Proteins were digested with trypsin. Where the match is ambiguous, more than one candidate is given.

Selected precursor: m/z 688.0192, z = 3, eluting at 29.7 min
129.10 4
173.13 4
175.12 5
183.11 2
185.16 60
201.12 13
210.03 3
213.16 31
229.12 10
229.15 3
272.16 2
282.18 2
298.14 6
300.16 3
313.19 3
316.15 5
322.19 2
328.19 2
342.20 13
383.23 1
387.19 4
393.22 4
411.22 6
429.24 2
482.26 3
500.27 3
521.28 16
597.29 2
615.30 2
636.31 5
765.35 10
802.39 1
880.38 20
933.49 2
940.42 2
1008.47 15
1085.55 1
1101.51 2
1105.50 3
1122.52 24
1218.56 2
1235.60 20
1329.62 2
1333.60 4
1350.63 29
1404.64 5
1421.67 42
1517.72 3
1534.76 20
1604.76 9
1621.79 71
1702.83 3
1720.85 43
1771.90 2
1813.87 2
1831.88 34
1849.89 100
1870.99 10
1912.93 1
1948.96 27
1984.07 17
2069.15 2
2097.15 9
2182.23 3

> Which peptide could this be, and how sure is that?
IVEVSLADLNKDEDQAFR
Posterior probability: 99%

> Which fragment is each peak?
175.12 (y1), 322.19 (y2), 393.22 (y3), 521.28 (y4), 636.31 (y5), 765.35 (y6), 880.38 (y7), 1008.47 (y8), 1122.52 (y9), 1235.60 (y10), 1350.63 (y11), 1421.67 (y12), 1534.76 (y13), 1621.79 (y14), 1720.85 (y15), 1849.89 (y16), 1948.96 (y17), 213.16 (b2), 342.20 (b3), 1105.50 (y9-NH3), 1333.60 (y11-NH3), 1404.64 (y12-NH3), 1517.72 (y13-NH3), 1604.76 (y14-NH3), 802.39 (y14-H2O++), 1702.83 (y15-H2O), 1831.88 (y16-H2O), 185.16 (a2), 173.13 (internal SL-CO), 183.11 (internal SL-H2O), 201.12 (internal SL), 229.12 (internal VE), 272.16 (internal SLA), 298.14 (internal EVS-H2O), 300.16 (internal LAD), 316.15 (internal EVS), 328.19 (internal VEV), 387.19 (internal SLAD), 429.24 (internal EVSL)

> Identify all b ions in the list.
b2 and b3.

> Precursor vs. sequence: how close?
That is an error of -1.0 ppm, since the calculated m/z is 688.0199.

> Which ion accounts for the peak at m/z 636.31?
For m/z 636.31, the assignment is y5: the last 5 residues (DQAFR), charge 1+.